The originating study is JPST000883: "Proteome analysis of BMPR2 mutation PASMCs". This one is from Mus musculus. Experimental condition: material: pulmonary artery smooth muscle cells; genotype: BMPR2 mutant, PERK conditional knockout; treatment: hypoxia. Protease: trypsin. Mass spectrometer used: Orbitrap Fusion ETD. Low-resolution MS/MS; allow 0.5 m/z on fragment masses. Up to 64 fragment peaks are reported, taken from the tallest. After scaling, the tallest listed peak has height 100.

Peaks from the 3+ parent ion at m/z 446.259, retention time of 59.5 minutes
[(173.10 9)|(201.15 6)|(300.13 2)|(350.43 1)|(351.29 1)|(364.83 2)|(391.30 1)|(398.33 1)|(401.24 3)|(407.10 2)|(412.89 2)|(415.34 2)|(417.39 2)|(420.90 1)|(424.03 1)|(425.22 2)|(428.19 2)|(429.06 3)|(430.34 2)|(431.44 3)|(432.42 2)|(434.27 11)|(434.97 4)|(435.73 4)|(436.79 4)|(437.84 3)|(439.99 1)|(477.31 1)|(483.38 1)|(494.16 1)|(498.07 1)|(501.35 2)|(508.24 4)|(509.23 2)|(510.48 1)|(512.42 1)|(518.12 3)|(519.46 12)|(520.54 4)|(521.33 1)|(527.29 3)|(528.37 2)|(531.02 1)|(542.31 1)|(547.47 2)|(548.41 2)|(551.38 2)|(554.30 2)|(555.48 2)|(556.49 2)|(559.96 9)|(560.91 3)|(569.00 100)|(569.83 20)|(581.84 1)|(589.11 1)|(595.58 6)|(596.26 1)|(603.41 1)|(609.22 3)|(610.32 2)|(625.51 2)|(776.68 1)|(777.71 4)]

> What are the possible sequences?
1. SLVNKWTTFLK (0.99)

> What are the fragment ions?
- 508.24: y4+
- 609.22: y5+
- 519.46: y8++
- 569.00: y9++
- 201.15: b2+
- 364.83: b6++
- 559.96: y9-H2O++
- 173.10: a2+

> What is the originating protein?
Semaphorin-3A (Sema3a, O08665), residues 278 to 288; number of other genes with the same peptide: 2.

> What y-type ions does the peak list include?
y4, y5, y8 and y9.

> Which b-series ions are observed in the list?
b2 and b6.